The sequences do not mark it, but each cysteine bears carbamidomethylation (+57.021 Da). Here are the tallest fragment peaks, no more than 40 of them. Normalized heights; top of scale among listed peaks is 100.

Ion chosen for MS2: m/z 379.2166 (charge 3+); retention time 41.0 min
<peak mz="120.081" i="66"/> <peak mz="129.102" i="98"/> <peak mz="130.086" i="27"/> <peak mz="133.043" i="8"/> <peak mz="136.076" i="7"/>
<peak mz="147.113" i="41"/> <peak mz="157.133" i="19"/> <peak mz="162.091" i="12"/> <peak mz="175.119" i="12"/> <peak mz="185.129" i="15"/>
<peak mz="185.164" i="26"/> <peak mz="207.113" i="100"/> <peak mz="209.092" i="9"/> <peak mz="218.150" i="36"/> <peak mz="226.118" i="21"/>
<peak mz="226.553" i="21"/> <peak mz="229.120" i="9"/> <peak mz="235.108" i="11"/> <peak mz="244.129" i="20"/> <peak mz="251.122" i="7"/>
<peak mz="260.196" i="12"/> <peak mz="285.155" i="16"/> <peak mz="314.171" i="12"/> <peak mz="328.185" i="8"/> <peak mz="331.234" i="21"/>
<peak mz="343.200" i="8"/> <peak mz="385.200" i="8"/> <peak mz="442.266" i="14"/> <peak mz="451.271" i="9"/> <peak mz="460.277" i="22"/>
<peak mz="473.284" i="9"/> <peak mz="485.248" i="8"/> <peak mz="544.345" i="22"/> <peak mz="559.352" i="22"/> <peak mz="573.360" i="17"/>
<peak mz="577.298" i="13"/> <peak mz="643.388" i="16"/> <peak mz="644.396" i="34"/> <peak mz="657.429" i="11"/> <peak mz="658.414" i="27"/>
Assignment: SFDKVVEIAK
Reliability: 99%
Mods: none; Chemical formula: C52H86N12O16; Theoretical neutral mass: 1134.6285 Da; Precursor error: -0.4 ppm; Explained intensity: 66%; Bond coverage: 7 of 9; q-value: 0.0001; From protein: Radical SAM family uncharacterized protein (Ferpe_1088, H9UCF0); Protein positions: 286-295; Neutral mass: 1134.628 Da; Order not shown by the fragments: S1-F2, D3-K4
Peaks accounted for:
Imm-F	120.08
y1-H2O	129.10
y1-NH3	130.09
y1	147.11
IA-CO internal	157.13
IA internal	185.13
a2	207.11
y2	218.15
VE internal	229.12
b2	235.11
DK internal	244.13
EIA internal	314.17
VVE internal	328.19
y3	331.23
DKV internal	343.20
y4-H2O	442.27
y8++	451.27
y4	460.28
b5	577.30
y6	658.41

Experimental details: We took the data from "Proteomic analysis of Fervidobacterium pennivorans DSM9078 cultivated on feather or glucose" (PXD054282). Biological source: Fervidobacterium pennivorans DSM 9078. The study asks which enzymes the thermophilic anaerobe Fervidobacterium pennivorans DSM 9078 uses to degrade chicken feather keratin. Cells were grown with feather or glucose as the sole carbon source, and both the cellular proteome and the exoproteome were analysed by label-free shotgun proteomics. Sample details: strain: DSM 9078; genome: CP003260. The digesting enzyme was trypsin. MS/MS acquired on Orbitrap Exploris 480.